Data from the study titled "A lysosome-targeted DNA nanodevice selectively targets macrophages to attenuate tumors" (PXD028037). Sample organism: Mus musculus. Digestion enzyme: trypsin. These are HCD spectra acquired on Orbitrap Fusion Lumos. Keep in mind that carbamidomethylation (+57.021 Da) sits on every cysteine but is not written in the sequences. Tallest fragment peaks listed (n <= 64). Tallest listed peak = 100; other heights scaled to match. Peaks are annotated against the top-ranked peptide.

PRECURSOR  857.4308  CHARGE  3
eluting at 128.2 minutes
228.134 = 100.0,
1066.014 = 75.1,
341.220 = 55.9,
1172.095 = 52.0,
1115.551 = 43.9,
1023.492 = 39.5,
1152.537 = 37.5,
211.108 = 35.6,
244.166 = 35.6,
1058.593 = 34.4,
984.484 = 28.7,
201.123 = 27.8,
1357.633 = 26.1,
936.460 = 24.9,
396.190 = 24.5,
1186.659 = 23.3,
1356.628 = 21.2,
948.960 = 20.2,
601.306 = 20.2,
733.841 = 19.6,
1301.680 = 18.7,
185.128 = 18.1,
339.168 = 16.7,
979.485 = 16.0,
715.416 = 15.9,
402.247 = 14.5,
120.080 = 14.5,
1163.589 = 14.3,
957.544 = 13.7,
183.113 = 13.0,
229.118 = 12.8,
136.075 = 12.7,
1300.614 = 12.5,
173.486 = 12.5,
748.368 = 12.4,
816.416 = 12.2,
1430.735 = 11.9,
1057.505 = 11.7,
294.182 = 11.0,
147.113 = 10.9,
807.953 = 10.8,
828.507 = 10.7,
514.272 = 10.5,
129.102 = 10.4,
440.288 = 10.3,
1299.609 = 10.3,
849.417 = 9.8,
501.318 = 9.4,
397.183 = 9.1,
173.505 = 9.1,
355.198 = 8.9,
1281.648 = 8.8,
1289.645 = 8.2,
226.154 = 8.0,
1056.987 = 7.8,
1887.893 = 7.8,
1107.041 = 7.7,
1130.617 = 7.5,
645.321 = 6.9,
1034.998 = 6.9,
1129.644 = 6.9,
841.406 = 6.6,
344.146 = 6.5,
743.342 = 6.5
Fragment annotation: y1-18 = 129.102, immonium Y = 136.075, y1 = 147.113, int(EV-28) = 201.123, b2-17 = 211.108, y2-18 = 226.154, b2 = 228.134, int(EV) = 229.118, y2 = 244.166, b3 = 341.220, y3-18 = 355.198, b4 = 440.288, y11^2+ = 645.321, y7 = 816.416, y14^2+ = 841.406, y16^2+ = 948.960, y8 = 979.485, y17^2+ = 984.484, y18-18^2+ = 1056.987, y18-17^2+ = 1057.505, y18^2+ = 1066.014, y19-17^2+ = 1107.041, y19^2+ = 1115.551, b10 = 1130.617, y20^2+ = 1172.095, b11 = 1281.648, y11 = 1289.645
Ranked matches:
- VQLVYATNIQEPNVYSEVQEPK with a sodium ion in place of a proton (+21.982 Da); the site is not settled	0.90
Species: Mus musculus
Measured neutral mass: 2569.271 Da